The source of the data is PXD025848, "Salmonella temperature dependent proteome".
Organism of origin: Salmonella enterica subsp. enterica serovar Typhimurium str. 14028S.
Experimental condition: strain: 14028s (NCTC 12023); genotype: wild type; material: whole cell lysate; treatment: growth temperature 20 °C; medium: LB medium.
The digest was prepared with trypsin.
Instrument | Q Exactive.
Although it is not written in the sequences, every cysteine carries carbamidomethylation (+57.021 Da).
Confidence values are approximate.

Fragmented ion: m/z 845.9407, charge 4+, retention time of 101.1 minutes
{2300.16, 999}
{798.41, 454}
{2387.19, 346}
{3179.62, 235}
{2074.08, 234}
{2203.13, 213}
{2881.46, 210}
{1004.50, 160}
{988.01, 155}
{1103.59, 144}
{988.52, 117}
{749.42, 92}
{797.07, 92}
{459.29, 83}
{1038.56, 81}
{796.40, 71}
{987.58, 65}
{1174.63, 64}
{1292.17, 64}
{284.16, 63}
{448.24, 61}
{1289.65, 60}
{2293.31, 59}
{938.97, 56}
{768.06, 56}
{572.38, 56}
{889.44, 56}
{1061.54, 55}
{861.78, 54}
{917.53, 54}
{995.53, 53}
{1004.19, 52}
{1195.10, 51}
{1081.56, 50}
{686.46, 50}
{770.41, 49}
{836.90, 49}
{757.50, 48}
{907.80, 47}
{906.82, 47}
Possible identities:
* YLHDLGVPVSPEVVVARGEQEGWNPEFTKK (confidence 90%)
Mods: none
Matched intensity: 58%
Order taken from the database: Y1-V7, V14-N24, P25-K30
Ions assigned: 284.16 [int. PVS], 448.24 [b(8)++], 749.42 [y(6)], 796.40 [y(21)+++], 798.41 [b(7)], 861.78 [y(23)+++], 988.01 [y(17)++], 1081.56 [b(10)], 1289.65 [b(12)-H2O], 1292.17 [y(23)++], 2074.08 [y(18)], 2203.13 [y(19)], 2300.16 [y(20)], 2387.19 [y(21)]